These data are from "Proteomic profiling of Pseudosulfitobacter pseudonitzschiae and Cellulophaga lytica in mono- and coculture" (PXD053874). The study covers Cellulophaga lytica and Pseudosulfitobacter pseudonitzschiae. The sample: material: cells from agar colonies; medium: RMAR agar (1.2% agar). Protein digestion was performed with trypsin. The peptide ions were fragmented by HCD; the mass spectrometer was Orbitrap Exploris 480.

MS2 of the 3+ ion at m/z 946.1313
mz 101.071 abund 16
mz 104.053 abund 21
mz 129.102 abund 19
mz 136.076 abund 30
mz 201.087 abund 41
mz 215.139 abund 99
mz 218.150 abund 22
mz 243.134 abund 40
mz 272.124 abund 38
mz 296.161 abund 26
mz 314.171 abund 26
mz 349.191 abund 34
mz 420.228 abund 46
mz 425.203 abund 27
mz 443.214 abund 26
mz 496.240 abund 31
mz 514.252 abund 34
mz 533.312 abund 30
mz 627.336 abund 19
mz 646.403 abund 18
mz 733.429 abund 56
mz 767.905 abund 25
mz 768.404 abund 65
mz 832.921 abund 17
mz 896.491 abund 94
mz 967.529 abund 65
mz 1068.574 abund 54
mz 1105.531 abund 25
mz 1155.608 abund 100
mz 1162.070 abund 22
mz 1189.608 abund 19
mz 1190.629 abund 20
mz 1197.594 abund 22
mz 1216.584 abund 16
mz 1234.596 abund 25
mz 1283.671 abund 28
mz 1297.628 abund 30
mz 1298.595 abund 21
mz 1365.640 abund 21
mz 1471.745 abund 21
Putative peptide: EIAEALNSDKYMSTQSTAYSLLAMAK
How sure: 99%
Modifications: none | Formula: C122H198N30O43S2 | Mass error: +1.8 ppm | Explained intensity: 88% | Cleavages seen: 18 of 25 | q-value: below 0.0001 | Organism: Cellulophaga lytica
Peaks accounted for:
m/z 1155.608: y11
m/z 215.139: a2
m/z 896.491: y8
m/z 967.529: y9
m/z 733.429: y7
m/z 1068.574: y10
m/z 420.228: y4
m/z 201.087: int. AE
m/z 243.134: b2
m/z 272.124: int. AEA
m/z 349.191: y3
m/z 514.252: b5
m/z 496.240: b5-18
m/z 1297.628: y24^2
m/z 136.076: Imm-Y
m/z 533.312: y5
m/z 1283.671: y12
m/z 425.203: b4-18
m/z 443.214: b4
m/z 314.171: b3
m/z 296.161: b3-18
m/z 1105.531: y20^2
m/z 1234.596: b11
m/z 218.150: y2
m/z 1162.070: y21^2
m/z 1197.594: y22^2
m/z 1471.745: y14
m/z 1365.640: b12
m/z 104.053: Imm-M
m/z 129.102: y1-18
m/z 627.336: b6
m/z 646.403: y6
m/z 1216.584: b11-18
m/z 101.071: Imm-Q